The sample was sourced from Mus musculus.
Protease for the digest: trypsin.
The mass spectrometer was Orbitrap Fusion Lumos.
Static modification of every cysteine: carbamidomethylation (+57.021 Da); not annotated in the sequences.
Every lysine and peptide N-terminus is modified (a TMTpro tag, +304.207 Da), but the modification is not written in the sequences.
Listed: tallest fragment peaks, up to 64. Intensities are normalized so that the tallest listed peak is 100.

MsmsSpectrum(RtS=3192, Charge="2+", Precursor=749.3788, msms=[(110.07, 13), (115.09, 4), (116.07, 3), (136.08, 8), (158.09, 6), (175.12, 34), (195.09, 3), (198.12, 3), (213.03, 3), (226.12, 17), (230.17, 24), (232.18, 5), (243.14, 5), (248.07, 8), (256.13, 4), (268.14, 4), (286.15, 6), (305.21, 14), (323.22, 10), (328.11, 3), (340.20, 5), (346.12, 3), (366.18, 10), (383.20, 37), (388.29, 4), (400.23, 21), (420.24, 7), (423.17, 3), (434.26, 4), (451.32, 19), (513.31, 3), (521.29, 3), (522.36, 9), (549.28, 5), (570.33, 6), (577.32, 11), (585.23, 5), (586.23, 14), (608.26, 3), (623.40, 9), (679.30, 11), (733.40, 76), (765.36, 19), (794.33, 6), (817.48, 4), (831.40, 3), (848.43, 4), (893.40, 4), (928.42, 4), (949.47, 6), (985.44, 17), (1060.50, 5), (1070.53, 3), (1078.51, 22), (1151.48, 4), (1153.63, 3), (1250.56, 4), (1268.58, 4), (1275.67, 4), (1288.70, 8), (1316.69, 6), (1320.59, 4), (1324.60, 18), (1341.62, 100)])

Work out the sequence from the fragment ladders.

Converting the precursor at m/z 749.3788 (2+) to neutral mass gives 1496.743 Da.

With water plus a proton (19.018) as the starting point, the y ladder from the C-terminus reads:
y1 175.12: +156.10 = R
y3 400.23: +225.11 = a gap that may be P + Q (this step gives no order)
y4 513.31: +113.08 = L/I
y5 570.33: +57.02 = G
y6 733.40: +163.07 = Y
y7 848.43: +115.03 = tentatively D
y8 949.47: +101.04 = T
y9 1078.51: +129.04 = E
Step from the last y ion to MH+: 419.24 = D with the terminal +304.21

Starting from a proton (1.007), the b series reads from the N-terminus:
b1 420.24: +419.23 = D with the terminal +304.21
b2 549.28: +129.04 = E
b4 765.36: +216.08 = a gap that may be D + T, or E + S (this step gives no order)
b5 928.42: +163.06 = Y
b6 985.44: +57.02 = G

Reading, N- to C-terminus: DET(115.03 Da)YGL(225.11 Da)R (unresolved stretches are given as masses). Any L could be I.

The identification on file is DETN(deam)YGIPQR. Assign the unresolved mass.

- N(deam): calculated 115.027, observed 115.03
- PQ: calculated 225.111, observed 225.11
The whole peptide comes to 1496.743 Da, against 1496.743 measured.

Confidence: secure, 99%
Explained peaks: y1 = 175.12, y3 = 400.23, y4 = 513.31, y5 = 570.33, y6 = 733.40, y7 = 848.43, y8 = 949.47, y9 = 1078.51, b1 = 420.24, b2 = 549.28, b4 = 765.36, b5 = 928.42, b6 = 985.44, y1-NH3 = 158.09, y2-NH3 = 286.15, y3-NH3 = 383.20, y7-NH3 = 831.40, y9-H2O = 1060.50, a2 = 521.29, PQ-CO internal = 198.12, PQ internal = 226.12, ETN(deam)-H2O internal = 328.11, ETN(deam) internal = 346.12, Y immonium = 136.08, whole tag = 305.21